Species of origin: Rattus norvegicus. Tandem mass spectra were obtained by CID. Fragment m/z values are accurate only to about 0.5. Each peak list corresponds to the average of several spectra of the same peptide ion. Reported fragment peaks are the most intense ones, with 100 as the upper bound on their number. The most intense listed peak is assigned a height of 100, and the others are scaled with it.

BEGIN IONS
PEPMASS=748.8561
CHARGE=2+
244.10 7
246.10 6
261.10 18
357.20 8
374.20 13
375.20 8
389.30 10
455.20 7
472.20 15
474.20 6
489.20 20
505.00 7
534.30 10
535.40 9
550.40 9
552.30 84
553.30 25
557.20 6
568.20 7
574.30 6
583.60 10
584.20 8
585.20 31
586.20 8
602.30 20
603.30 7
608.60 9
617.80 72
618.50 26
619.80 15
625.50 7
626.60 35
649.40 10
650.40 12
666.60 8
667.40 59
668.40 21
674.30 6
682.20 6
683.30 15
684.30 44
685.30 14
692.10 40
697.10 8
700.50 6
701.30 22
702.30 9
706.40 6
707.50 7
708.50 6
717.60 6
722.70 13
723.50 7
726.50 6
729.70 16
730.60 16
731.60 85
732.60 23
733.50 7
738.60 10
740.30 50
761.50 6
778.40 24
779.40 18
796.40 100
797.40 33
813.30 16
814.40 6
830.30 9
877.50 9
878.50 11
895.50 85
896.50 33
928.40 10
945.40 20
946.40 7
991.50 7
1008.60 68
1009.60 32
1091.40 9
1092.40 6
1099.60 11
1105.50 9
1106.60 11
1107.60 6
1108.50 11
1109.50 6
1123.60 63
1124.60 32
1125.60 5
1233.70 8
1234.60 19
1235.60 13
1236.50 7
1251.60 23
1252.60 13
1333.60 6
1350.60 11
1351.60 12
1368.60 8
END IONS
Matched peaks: 244.10 [y2-17]; 246.10 [b2]; 261.10 [y2]; 357.20 [b3-17]; 374.20 [b3]; 389.30 [y3]; 472.20 [b4-17]; 489.20 [b4]; 505.00 [y8^2]; 534.30 [y4-18]; 552.30 [y4]; 553.30 [y4 isotope]; 574.30 [a5]; 584.20 [b5-18]; 585.20 [b5-17]; 586.20 [b5-17 isotope]; 602.30 [b5]; 603.30 [b5 isotope]; 626.60 [y10^2]; 649.40 [y5-18]; 650.40 [y5-17]; 667.40 [y5]; 668.40 [y5 isotope]; 684.30 [b6-17]; 685.30 [b6-17 isotope]; 692.10 [y11^2]; 701.30 [b6]; 702.30 [b6 isotope]; 740.30 [precursor-18^2]; 778.40 [y6-18]; 796.40 [y6]; 797.40 [y6 isotope]; 813.30 [b7-17]; 814.40 [b7-17 isotope]; 830.30 [b7]; 877.50 [y7-18]; 878.50 [y7-17]; 895.50 [y7]; 896.50 [y7 isotope]; 928.40 [b8-17]; 945.40 [b8]; 946.40 [b8 isotope]; 991.50 [y8-17]; 1008.60 [y8]; 1009.60 [y8 isotope]; 1091.40 [b9-17]; 1092.40 [b9-17 isotope]; 1106.60 [y9-17]; 1107.60 [y9-17 isotope]; 1108.50 [b9]; 1109.50 [b9 isotope]; 1123.60 [y9]; 1124.60 [y9 isotope]; 1233.70 [y10-18]; 1234.60 [y10-17]; 1235.60 [y10-17 isotope]; 1251.60 [y10]; 1252.60 [y10 isotope]; 1333.60 [b11-17]; 1350.60 [b11]
Proposed sequence: NMQDLVEDYKNK
Reliability: confident, 99%
Matched intensity: 72%
Backbone bonds with an ion: 11 of 11
Stretches of unproven order: none